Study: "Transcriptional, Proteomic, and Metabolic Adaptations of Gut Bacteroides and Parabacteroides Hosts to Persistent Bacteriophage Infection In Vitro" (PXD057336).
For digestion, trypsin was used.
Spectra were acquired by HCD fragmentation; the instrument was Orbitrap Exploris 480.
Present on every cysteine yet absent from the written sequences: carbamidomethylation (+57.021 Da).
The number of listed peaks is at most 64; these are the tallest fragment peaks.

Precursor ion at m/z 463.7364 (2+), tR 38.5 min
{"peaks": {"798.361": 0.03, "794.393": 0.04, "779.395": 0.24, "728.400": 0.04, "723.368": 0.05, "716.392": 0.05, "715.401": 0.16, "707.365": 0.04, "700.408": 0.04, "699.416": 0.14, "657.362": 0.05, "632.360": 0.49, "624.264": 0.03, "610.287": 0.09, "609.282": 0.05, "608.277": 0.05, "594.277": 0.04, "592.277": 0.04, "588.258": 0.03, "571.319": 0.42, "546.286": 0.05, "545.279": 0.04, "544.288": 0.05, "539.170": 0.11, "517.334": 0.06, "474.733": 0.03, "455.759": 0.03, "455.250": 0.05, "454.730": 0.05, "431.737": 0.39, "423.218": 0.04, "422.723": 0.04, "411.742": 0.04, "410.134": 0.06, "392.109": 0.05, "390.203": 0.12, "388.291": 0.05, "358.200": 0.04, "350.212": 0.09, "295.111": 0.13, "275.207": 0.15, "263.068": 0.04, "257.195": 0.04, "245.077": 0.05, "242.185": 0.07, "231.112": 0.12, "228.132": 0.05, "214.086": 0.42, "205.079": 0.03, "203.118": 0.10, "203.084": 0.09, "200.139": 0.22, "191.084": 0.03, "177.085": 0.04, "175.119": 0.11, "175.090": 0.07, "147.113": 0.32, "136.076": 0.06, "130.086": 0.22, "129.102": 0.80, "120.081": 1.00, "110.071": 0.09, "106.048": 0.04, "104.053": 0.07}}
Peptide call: FM(ox)DEIKK
Assignment confidence: confident, 99%
Competing matches: n/a
Monoisotopic mass: 925.4579 Da; Error: +0.4 ppm; Intensity explained: 58%; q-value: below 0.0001
Fragment assignments:
104.053: Imm-M
120.081: Imm-F
129.102: y1-H2O
130.086: y1-NH3
147.113: y1
231.112: b2-CH4SO
257.195: y2-H2O
275.207: y2
295.111: b2
358.200: y6-CH4SO²⁺
388.291: y3
390.203: y6²⁺
392.109: internal M(ox)DE
410.134: b3
431.737: precursor-CH4SO²⁺
454.730: precursor-H2O²⁺
517.334: y4
632.360: y5
715.401: y6-CH4SO
779.395: y6